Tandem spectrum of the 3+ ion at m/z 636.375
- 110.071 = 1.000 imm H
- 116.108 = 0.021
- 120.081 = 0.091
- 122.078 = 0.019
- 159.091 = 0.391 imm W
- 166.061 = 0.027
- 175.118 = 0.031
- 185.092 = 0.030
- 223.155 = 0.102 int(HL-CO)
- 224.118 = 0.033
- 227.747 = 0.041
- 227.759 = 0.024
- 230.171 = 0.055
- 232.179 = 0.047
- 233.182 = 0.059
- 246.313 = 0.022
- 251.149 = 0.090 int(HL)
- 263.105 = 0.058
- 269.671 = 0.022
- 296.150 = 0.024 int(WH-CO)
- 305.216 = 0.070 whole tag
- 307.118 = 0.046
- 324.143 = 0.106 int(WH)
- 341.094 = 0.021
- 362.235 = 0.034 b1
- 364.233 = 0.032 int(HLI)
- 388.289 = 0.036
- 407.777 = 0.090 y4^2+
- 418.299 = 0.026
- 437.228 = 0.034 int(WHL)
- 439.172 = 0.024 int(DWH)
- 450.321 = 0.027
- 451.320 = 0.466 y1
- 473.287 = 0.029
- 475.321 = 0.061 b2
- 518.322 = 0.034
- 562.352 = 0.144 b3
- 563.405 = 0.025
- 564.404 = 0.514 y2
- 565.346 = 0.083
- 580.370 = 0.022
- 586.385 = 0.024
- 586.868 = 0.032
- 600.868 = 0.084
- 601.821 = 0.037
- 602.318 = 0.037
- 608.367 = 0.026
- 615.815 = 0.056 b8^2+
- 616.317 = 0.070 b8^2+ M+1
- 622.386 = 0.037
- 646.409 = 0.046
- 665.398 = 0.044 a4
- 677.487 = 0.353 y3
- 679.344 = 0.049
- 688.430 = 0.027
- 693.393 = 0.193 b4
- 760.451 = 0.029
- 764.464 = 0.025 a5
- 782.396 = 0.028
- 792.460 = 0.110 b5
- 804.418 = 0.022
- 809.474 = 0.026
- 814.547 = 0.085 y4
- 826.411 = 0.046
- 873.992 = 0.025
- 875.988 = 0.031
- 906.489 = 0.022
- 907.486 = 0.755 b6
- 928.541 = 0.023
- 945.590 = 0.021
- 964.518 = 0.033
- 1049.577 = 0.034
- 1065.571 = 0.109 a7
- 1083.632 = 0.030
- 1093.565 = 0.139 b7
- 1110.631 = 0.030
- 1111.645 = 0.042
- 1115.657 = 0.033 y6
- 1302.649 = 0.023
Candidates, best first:
1. (tmtpro)-GLSMVDWHLIK(tmtpro) | 0.99
Mods: a TMTpro tag on the N-terminus and a TMTpro tag on K11; Theoretical neutral mass: 1906.0996 Da; Explained intensity: 74%; Cleavages seen: 10 of 10; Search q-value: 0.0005; Protein's organism: Homo sapiens; Observed mass: 1906.103 Da; Specificity: one end was not made by the enzyme

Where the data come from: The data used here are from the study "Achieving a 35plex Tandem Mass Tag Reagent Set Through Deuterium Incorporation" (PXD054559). The sample was sourced from Homo sapiens. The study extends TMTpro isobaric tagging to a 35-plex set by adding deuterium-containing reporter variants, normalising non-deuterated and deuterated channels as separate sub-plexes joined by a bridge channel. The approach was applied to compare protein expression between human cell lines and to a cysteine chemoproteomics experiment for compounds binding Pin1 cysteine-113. Sample details: material: cells. The enzyme used for digestion was trypsin. Fragmentation mode: HCD.